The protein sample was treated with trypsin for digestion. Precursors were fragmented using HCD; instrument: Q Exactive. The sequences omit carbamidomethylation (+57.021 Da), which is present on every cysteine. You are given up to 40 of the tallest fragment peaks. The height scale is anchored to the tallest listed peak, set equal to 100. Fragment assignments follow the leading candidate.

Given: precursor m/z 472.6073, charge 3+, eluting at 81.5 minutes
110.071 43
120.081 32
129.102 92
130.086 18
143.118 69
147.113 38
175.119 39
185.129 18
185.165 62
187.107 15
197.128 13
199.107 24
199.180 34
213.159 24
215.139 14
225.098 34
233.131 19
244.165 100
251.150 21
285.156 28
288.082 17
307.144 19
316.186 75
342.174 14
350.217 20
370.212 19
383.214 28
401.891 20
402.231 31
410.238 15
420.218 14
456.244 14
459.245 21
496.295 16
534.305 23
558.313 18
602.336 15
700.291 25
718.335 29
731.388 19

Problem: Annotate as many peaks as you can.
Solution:
* 175.119 = y1
* 383.214 = y3
* 496.295 = y4
* 370.212 = y6++
* 602.336 = y10++
* 401.891 = y10+++
* 213.159 = b2
* 350.217 = b3
* 185.165 = a2
* 110.071 = immonium H

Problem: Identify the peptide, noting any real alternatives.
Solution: LVHLVDDKIHAR
Probability: 0.99